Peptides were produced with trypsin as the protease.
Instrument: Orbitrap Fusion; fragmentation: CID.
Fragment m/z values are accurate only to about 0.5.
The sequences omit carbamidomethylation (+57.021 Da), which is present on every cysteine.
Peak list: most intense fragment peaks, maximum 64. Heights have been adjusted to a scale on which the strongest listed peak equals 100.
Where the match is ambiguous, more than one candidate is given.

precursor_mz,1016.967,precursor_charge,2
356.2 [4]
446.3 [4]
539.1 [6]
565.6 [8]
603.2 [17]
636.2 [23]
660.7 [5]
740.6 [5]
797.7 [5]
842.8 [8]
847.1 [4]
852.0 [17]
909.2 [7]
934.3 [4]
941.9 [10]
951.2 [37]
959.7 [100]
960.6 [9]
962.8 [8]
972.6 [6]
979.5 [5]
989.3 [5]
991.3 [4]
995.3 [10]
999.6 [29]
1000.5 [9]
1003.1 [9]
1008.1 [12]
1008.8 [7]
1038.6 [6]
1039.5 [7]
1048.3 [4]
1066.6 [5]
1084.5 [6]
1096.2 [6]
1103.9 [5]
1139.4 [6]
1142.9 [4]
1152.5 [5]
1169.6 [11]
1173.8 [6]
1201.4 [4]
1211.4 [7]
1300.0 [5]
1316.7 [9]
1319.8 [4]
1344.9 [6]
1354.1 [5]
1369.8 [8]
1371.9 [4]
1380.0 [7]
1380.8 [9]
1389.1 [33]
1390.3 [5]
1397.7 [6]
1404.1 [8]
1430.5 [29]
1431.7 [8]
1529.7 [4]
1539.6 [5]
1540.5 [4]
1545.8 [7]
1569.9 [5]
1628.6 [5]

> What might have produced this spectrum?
{"DTDRDNFMSGEEAVKYR": "99%"}

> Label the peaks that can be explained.
636.2 [y5]; 951.2 [y8]; 1038.6 [y9]; 1169.6 [y10]; 1316.7 [y11]; 1430.5 [y12]; 1545.8 [y13]; 959.7 [y16^2+]; 603.2 [b5]; 995.3 [b8]; 1139.4 [b10]; 934.3 [y8-17]; 1152.5 [y10-17]; 847.1 [b7-17]; 1539.6 [a14]; 1008.1 [precursor-18^2+]

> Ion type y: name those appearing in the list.
y5, y8, y9, y10, y11, y12, y13 and y16.

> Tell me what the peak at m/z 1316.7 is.
Identity of m/z 1316.7: y11 - the last 11 residues (FMSGEEAVKYR), charge 1+.

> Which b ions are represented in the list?
b5, b8 and b10.

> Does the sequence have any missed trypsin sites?
2; cleavage was missed after R4 and K15.